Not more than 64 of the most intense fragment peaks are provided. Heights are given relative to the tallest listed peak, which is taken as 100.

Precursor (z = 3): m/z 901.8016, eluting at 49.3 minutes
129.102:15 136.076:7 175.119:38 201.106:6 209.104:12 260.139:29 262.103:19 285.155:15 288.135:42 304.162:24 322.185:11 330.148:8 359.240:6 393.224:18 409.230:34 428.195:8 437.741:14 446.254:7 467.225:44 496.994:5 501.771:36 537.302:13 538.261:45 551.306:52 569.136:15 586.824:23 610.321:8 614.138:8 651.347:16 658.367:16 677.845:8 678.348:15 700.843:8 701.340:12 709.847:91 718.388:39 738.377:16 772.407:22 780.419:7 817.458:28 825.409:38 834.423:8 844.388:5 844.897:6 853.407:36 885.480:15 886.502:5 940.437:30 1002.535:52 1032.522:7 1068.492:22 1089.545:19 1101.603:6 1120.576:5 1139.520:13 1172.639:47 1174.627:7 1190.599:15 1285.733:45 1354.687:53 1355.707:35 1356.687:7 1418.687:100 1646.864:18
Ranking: {"AHIAPEVVGQVAIPMTGM(ox)INGNQAIR": 0.99}
Molecular formula: C116H195N35O35S2
Calculated monoisotopic mass: 2702.3996 Da
Backbone bonds with an ion: 18 of 25
Organism: Homo sapiens
Marked peaks: 175.119 -> y1; 359.240 -> y3; 658.367 -> y6; 772.407 -> y7; 885.480 -> y8; 1032.522 -> y9; 1089.545 -> y10; 1190.599 -> y11; 1418.687 -> y13; 709.847 -> y13^2; 209.104 -> b2; 322.185 -> b3; 393.224 -> b4; 718.388 -> b7; 817.458 -> b8; 409.230 -> b8^2; 437.741 -> b9^2; 1002.535 -> b10; 501.771 -> b10^2; 1101.603 -> b11; 551.306 -> b11^2; 1172.639 -> b12; 586.824 -> b12^2; 1285.733 -> b13; 1354.687 -> y13-CH4SO; 677.845 -> y13-CH4SO^2; 700.843 -> y13-H2O^2; 701.340 -> y13-NH3^2; 285.155 -> VGQ internal; 330.148 -> PMT internal; 610.321 -> PEVVGQ internal

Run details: Origin (species): Homo sapiens. Fragmentation by HCD.